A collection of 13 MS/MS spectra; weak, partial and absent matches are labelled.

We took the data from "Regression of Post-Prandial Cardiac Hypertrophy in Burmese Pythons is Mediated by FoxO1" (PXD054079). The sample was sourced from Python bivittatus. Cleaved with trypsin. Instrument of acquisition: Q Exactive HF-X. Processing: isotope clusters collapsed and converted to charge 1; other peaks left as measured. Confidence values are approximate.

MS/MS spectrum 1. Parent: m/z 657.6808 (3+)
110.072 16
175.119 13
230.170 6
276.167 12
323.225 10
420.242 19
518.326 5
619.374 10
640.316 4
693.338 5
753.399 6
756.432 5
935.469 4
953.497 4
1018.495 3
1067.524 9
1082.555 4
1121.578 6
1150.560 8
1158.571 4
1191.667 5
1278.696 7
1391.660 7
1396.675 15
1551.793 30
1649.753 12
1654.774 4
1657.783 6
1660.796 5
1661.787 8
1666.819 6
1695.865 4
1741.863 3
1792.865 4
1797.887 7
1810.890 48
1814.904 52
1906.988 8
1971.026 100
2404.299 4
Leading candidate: [TMTpro]-N[Deamidated]SGESPQK[TMTpro]EETR
How sure: 75%
Peaks accounted for: y1+ at 175.119, y2+ at 276.167, y7+ at 1191.667, y8+ at 1278.696, y11+ at 1551.793, b1+ at 420.242, b4+ at 693.338, b10+ at 1695.865, precursor+ at 1971.026

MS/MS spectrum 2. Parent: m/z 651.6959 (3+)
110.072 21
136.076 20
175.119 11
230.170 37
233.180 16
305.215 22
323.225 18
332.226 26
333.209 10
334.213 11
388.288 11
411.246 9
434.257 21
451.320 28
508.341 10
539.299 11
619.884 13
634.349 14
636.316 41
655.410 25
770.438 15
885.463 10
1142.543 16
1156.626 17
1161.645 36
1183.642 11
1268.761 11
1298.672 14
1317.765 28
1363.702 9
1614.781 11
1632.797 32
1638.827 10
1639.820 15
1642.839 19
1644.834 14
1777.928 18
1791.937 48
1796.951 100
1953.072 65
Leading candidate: [TMTpro]-ESN[Deamidated]K[TMTpro]DDFGK[TMTpro]
How sure: 98%
Monoisotopic mass: 1952.0673 Da | Protein's organism: Python bivittatus
Peaks accounted for: y1+ at 451.320, y2+ at 508.341, y3+ at 655.410, y4+ at 770.438, y5+ at 885.463, y6+ at 1317.765, b1+ at 434.257, b3+ at 636.316, b5+ at 1183.642, b6+ at 1298.672, precursor+ at 1953.072, tag ion at 305.215

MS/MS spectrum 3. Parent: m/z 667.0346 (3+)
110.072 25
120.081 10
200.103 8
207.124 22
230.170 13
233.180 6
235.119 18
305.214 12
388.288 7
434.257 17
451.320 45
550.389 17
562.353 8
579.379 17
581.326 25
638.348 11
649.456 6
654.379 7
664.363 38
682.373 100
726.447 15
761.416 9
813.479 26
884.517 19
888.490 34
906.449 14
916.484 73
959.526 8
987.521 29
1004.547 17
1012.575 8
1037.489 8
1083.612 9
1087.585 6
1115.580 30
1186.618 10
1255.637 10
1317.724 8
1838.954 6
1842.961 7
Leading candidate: [TMTpro]-QEESQMPSQVVK[TMTpro] picked at isotope +1
How sure: 85%
Monoisotopic mass: 1997.0749 Da | Protein's organism: Python bivittatus
Peaks accounted for: y1+ at 451.320, y2+ at 550.389, y3+ at 649.456, b5+ at 906.449, b6+ at 1037.489, tag ion at 305.214

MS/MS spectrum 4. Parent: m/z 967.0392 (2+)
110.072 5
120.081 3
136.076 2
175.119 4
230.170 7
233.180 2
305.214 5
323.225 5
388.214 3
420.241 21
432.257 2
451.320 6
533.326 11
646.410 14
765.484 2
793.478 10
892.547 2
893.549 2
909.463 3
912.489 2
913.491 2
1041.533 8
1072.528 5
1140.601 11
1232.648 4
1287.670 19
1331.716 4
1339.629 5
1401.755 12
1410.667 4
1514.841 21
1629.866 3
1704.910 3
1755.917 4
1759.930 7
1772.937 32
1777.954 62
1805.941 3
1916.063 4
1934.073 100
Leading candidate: [TMTpro]-DLLFVEN[Ammonia-loss]GGVAVLSGR
How sure: 70%
Peaks accounted for: y1+ at 175.119, y4+ at 432.257, y10+ at 912.489, y11+ at 1041.533, y12+ at 1140.601, y13+ at 1287.670, b1+ at 420.241, b2+ at 533.326, b3+ at 646.410, b4+ at 793.478, b5+ at 892.547, b9+ at 1232.648, b10+ at 1331.716, a4+ at 765.484, Imm-F at 120.081, tag ion at 305.214, b5+ isotope at 893.549, y10+ isotope at 913.491

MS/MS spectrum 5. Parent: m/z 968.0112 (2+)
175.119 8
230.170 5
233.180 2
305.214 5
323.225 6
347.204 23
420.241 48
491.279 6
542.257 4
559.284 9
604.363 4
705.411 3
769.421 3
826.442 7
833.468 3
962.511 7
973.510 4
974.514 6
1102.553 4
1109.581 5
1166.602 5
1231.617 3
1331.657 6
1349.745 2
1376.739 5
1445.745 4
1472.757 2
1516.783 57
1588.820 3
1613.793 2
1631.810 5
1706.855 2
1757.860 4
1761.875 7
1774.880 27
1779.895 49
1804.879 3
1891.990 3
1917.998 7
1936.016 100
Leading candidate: [TMTpro]-N[Deamidated]ALTQEFGPIPDTAR
How sure: 99%
Monoisotopic mass: 1934.0070 Da | Protein's organism: Python bivittatus
Peaks accounted for: y1+ at 175.119, y3+ at 347.204, y5+ at 559.284, y7+ at 769.421, y8+ at 826.442, y9+ at 973.510, y10+ at 1102.553, y12+ at 1331.657, b1+ at 420.241, b2+ at 491.279, b3+ at 604.363, b4+ at 705.411, b5+ at 833.468, b6+ at 962.511, b7+ at 1109.581, b8+ at 1166.602, b10+ at 1376.739, b12+ at 1588.820, y5-NH3+ at 542.257, tag ion at 305.214

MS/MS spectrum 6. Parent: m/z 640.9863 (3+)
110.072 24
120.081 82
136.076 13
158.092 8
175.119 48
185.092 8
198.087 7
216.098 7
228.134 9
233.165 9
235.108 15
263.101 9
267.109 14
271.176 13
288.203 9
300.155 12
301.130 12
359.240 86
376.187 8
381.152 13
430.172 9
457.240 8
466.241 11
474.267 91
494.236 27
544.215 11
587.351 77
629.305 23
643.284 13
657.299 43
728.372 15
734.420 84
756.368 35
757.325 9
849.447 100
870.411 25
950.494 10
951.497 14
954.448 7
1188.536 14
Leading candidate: LNEHYVNTTDFLDAIR
How sure: 99%
Monoisotopic mass: 1919.9377 Da | Protein's organism: Python bivittatus
Peaks accounted for: y1+ at 175.119, y2+ at 288.203, y3+ at 359.240, y4+ at 474.267, y5+ at 587.351, y6+ at 734.420, y7+ at 849.447, y8+ at 950.494, b2+ at 228.134, b4+ at 494.236, b5+ at 657.299, b6+ at 756.368, b7+ at 870.411, y1-NH3+ at 158.092, y2-NH3+ at 271.176, y4-NH3+ at 457.240, a4+ at 466.241, a5+ at 629.305, a6+ at 728.372, int NT-H2O at 198.087, int NT at 216.098, int DF-CO at 235.108, int DF at 263.101, int EH at 267.109, int LDA at 300.155, int HY at 301.130, int DFL at 376.187, int NEH at 381.152, int EHY at 430.172, int NEHY at 544.215, Imm-H at 110.072, Imm-F at 120.081, Imm-Y at 136.076

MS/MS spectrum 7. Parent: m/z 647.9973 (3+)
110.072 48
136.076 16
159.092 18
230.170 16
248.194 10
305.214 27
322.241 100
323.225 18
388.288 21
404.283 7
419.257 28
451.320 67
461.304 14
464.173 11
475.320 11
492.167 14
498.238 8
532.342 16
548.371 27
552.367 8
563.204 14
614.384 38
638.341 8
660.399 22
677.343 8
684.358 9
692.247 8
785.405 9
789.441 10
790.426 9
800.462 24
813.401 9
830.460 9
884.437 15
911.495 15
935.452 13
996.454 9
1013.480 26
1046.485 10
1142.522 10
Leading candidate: [TMTpro]-NLQEAEEWYK[TMTpro] + an aluminium ion in place of three protons (+23.958 Da) (site open)
How sure: 90%
Peaks accounted for: y1+ at 451.320, y2+ at 614.384, y3+ at 800.462, b1+ at 419.257, b2+ at 532.342, b3+ at 660.399, b4+ at 813.401, b5+ at 884.437, b6+ at 1013.480, b7+ at 1142.522, y4-H2O+ at 911.495, b6-NH3+ at 996.454, a4+ at 785.405, Imm-Y at 136.076, Imm-W at 159.092, tag ion at 305.214

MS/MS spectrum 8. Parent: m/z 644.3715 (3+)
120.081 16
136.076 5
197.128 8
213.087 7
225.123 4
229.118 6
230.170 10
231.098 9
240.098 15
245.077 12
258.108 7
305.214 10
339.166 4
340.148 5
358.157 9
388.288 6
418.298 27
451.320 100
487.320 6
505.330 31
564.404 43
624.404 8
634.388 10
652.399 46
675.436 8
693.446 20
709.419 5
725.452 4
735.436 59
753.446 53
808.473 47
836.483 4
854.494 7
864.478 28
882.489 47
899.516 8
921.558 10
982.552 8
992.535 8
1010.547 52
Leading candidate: [TMTpro]-LSFTQ[Deamidated]QIDELK[TMTpro]
How sure: 98%
Monoisotopic mass: 1930.0908 Da | Protein's organism: Python bivittatus
Peaks accounted for: y1+ at 451.320, y2+ at 564.404, y3+ at 693.446, y4+ at 808.473, y5+ at 921.558, b1+ at 418.298, b2+ at 505.330, b3+ at 652.399, b4+ at 753.446, b5+ at 882.489, b6+ at 1010.547, y3-H2O+ at 675.436, b2-H2O+ at 487.320, b3-H2O+ at 634.388, b4-H2O+ at 735.436, b5-H2O+ at 864.478, b6-H2O+ at 992.535, a3+ at 624.404, a4+ at 725.452, a5+ at 854.494, a6+ at 982.552, int TQ[Deamidated]-H2O at 213.087, int ID at 229.118, int TQ[Deamidated] at 231.098, int DE at 245.077, int Q[Deamidated]Q at 258.108, Imm-F at 120.081, tag ion at 305.214

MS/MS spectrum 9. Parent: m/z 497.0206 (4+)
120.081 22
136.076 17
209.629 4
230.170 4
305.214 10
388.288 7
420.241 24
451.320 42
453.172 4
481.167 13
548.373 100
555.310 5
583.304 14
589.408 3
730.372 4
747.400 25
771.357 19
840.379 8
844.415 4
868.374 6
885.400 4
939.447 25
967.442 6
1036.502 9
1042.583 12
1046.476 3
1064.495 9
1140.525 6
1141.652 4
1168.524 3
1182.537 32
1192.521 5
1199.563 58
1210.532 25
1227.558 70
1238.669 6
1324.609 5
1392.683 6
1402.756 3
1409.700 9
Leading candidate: none found

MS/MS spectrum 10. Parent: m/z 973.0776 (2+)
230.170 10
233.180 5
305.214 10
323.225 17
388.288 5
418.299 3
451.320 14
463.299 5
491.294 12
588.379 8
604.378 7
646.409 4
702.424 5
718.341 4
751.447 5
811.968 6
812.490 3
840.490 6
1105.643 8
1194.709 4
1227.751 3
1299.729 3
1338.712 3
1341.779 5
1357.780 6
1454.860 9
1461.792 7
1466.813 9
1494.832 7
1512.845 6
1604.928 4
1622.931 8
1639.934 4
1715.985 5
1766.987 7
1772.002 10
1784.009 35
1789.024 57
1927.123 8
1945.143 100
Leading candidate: [TMTpro]-IIDGHPVEVTEK[TMTpro]
How sure: 35%
Peaks accounted for: y1+ at 451.320, y7+ at 1105.643, y9+ at 1299.729, b1+ at 418.299, b3+ at 646.409, b5+ at 840.490, a5+ at 812.490, tag ion at 305.214

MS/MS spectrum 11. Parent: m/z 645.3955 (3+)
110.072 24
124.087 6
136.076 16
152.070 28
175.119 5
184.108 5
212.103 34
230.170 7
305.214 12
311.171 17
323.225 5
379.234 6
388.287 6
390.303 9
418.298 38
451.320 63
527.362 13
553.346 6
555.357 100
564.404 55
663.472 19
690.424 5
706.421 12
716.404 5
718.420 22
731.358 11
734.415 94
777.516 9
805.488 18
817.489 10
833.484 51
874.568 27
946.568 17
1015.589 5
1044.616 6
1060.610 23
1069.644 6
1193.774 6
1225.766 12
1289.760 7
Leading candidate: no reliable match

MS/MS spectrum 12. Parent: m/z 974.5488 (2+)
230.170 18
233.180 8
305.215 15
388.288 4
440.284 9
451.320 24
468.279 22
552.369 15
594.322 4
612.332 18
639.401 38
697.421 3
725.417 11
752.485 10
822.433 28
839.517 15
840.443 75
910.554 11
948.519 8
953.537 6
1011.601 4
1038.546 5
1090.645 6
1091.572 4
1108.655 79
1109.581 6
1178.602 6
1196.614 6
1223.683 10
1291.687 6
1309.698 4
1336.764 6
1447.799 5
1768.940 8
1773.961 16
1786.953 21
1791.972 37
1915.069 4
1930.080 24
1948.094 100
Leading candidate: no confident match

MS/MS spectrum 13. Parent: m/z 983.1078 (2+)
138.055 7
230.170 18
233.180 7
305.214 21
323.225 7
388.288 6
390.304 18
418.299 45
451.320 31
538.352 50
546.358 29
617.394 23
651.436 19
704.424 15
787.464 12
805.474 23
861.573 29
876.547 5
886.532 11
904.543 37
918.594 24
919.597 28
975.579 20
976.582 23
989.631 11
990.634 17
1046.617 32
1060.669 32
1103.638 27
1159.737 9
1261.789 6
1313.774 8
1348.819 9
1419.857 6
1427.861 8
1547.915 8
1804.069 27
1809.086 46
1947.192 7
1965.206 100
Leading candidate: [TMTpro]-IQASTVAAGPLISK[TMTpro] picked at isotope +1
How sure: 99%
Monoisotopic mass: 1963.1963 Da | Protein's organism: Python bivittatus
Peaks accounted for: y1+ at 451.320, y2+ at 538.352, y3+ at 651.436, y5+ at 861.573, y6+ at 918.594, y7+ at 989.631, y8+ at 1060.669, y9+ at 1159.737, b1+ at 418.299, b2+ at 546.358, b3+ at 617.394, b4+ at 704.424, b5+ at 805.474, b6+ at 904.543, b7+ at 975.579, b8+ at 1046.617, b9+ at 1103.638, b11+ at 1313.774, b5-H2O+ at 787.464, b6-H2O+ at 886.532, a1+ at 390.304, a6+ at 876.547, tag ion at 305.214, y6+ isotope at 919.597, b7+ isotope at 976.582, y7+ isotope at 990.634